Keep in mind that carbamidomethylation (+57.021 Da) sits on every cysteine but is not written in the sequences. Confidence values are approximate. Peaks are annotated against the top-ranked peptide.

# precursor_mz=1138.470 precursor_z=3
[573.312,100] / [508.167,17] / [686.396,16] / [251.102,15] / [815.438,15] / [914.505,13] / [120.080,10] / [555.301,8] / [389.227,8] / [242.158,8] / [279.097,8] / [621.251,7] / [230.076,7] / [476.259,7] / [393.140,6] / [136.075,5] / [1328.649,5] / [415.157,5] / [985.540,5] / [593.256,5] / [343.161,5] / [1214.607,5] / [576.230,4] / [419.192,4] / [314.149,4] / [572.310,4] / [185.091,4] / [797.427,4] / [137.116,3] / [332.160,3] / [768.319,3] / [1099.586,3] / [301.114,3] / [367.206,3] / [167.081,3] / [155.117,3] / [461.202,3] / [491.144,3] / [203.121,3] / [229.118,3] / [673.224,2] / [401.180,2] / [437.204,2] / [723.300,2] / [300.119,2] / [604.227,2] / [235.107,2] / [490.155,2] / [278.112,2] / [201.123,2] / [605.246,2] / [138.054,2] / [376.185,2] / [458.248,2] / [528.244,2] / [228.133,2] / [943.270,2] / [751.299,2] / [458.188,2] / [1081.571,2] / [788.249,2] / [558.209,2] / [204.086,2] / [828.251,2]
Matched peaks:
immonium F 120.080
immonium Y 136.075
y1-H2O 137.116
internal-PS-H2O 167.081
internal-PS 185.091
internal-DL-CO 201.123
internal-LN 228.133
internal-DL 229.118
internal-ND 230.076
internal-SF 235.107
y2 242.158
a2 251.102
internal-YN 278.112
b2 279.097
internal-DNA 301.114
internal-PSF-H2O 314.149
internal-PSF 332.160
internal-NDL 343.161
internal-DLF 376.185
y3 389.227
b3 393.140
internal-NDNA 415.157
internal-PSFS 419.192
y4-H2O 458.248
y4 476.259
b4-H2O 490.155
b4-NH3 491.144
b4 508.167
y5-H2O 555.301
y5 573.312
a5 593.256
b5-NH3 604.227
b5 621.251
y6 686.396
b6-NH3 751.299
b6 768.319
y7-H2O 797.427
y7 815.438
y8 914.505
y9 985.540
y10-H2O 1081.571
y10 1099.586
y11 1214.607
y12 1328.649
Peptide candidates:
1. DYNDLFDGDDMS[Phospho]NAGDFLNDNAVEIPSFSK[Label:13C(6)15N(2)] | secure
Formula: C137[13C]6H206N33[15N]2O58PS
Share of listed intensity explained: 88%
Source protein: WD repeat and HMG-box DNA-binding protein 1 (WDHD1, O75717)
Observed mass: 3412.388 Da
Residues whose order the peaks leave open: D1-Y2, D7-L18, S29-K30

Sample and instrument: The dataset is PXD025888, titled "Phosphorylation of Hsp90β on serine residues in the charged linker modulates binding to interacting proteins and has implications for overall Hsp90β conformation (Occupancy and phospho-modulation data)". The specimen is from Homo sapiens. Instrument = Orbitrap Fusion.